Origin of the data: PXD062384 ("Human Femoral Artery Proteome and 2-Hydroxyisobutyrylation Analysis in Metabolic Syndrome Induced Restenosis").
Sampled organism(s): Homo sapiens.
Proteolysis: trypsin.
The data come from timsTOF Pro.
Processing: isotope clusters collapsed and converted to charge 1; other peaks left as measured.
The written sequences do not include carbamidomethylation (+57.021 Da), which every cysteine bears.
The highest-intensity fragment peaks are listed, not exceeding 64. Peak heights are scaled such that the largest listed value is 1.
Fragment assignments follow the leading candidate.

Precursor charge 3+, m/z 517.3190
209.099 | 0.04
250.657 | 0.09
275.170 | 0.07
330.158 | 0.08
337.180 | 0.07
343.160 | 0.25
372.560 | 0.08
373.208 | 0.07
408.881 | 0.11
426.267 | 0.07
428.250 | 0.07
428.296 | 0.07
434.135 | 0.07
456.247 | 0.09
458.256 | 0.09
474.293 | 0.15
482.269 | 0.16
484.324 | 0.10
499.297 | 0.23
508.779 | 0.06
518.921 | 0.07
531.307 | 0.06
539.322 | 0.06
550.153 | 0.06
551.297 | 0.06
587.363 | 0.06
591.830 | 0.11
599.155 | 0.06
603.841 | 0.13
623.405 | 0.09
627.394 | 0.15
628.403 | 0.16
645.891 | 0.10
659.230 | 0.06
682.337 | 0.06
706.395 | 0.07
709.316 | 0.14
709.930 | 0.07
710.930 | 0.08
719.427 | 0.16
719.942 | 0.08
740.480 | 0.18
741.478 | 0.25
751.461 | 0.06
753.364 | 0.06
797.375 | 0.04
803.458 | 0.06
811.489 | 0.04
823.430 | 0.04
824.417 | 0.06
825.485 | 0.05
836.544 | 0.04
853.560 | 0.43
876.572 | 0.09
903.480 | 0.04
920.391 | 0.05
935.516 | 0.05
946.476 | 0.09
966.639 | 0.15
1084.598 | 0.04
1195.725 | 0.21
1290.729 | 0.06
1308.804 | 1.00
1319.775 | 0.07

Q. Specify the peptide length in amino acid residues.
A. Residues: 13.

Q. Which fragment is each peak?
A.
y4: 499.30
y5: 627.39
y6: 740.48
y7: 853.56
y8: 966.64
y10: 1195.73
y11: 1308.80
y4-NH3: 482.27
y7-NH3: 836.54
y11-H2O++: 645.89
y12-H2O++: 709.93
LND internal: 343.16
LNDL internal: 456.25

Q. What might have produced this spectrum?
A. LQLNDLLIKPVQR - 0.99

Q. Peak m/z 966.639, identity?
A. That's y8 at m/z 966.639, in other words the last 8 residues (LLIKPVQR), charge 1+.

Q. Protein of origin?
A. Rho guanine nucleotide exchange factor 25 (ARHGEF25, Q86VW2), residues 282 to 294.

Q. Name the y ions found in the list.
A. y4, y5, y6, y7, y8, y10 and y11.

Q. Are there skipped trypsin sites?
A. No site was missed.